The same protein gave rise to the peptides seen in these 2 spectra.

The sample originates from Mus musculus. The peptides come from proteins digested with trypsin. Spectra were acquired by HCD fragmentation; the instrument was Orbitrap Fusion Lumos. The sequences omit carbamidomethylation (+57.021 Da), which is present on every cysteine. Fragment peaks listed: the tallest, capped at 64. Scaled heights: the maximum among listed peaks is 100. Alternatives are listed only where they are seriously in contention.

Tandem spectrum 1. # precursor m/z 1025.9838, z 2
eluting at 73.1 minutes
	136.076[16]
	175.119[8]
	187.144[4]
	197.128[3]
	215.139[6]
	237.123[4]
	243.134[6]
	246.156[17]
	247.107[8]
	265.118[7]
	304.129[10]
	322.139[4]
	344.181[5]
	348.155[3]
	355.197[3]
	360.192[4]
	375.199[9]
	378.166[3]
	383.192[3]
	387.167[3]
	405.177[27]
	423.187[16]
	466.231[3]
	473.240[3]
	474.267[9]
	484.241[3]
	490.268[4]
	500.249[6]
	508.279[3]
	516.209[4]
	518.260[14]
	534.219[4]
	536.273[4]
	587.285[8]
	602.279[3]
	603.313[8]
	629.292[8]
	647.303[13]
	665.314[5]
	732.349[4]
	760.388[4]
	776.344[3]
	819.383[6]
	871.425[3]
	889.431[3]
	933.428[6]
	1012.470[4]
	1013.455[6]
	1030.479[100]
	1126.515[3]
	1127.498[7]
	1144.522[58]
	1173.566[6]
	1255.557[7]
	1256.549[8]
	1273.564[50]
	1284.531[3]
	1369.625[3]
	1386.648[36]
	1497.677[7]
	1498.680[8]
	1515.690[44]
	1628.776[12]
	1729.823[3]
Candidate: GTYTIELENPNSEEVEAR 0.99
Matched peaks:
  1030.48 y9
  1144.52 y10
  1273.56 y11
  1515.69 y13
  1386.65 y12
  405.18 b4-H2O
  246.16 y2
  136.08 immonium Y
  423.19 b4
  518.26 b5-H2O
  647.30 b6-H2O
  1628.78 y14
  304.13 b3-H2O
  375.20 y3
  474.27 y4
  1498.68 y13-H2O 13C
  175.12 y1
  247.11 internal-TY-H2O
  603.31 y5
  1256.55 y11-NH3
  265.12 internal-TY
  1497.68 y13-H2O
  1255.56 y11-H2O
  1127.50 y10-NH3
  243.13 internal-IE
  933.43 y8
  819.38 y7
  215.14 internal-TI
  1013.46 y9-NH3
  665.31 b6
  344.18 internal-TIE
  760.39 b7-H2O
  237.12 internal-TY-CO
  322.14 b3
  536.27 b5
  187.14 internal-TI-CO
  1012.47 y9-H2O
  732.35 y6
  889.43 b8-H2O
  197.13 internal-TI-H2O
  1126.52 y10-H2O
  508.28 a5
  1729.82 y15
  1369.63 y12-NH3

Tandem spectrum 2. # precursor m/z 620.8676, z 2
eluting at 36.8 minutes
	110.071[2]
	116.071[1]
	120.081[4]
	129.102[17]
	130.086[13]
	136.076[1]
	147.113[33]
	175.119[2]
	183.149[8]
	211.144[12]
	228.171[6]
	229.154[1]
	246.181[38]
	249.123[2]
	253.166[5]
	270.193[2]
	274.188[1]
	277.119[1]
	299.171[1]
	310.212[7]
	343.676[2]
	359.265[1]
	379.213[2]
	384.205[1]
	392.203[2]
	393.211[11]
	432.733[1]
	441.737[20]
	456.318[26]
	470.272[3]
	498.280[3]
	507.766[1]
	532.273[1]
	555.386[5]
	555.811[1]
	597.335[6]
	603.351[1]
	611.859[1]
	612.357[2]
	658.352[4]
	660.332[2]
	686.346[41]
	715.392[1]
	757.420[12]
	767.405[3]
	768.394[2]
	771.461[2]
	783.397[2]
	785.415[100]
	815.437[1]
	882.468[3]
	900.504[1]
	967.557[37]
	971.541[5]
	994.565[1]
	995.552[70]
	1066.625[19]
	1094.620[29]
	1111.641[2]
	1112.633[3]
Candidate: LRAESEVPIVK 0.99
Matched peaks:
  785.42 b7
  995.55 b9
  686.35 b6
  246.18 y2
  967.56 a9
  147.11 y1
  1094.62 b10
  456.32 y4
  441.74 b8(2+)
  1066.63 a10
  129.10 y1-H2O
  130.09 y1-NH3
  211.14 internal-PI
  757.42 a7
  393.21 b7(2+)
  183.15 internal-PI-CO
  310.21 internal-VPI
  228.17 y2-H2O
  555.39 y5
  971.54 y9
  253.17 b2-NH3
  658.35 a6
  470.27 b4
  498.28 b9(2+)
  882.47 b8
  767.41 b7-H2O
  270.19 b2
  771.46 y7
  768.39 b7-NH3
  612.36 precursor-NH3(2+)
  343.68 b6(2+)
  359.27 y3
  432.73 b8-H2O(2+)
  229.15 y2-NH3
  384.21 b7-H2O(2+)
  900.50 y8
  611.86 precursor-H2O(2+)
  555.81 y10-NH3(2+)

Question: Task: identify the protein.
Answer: Centrosomal protein of 170 kDa (Cep170, Q6A065).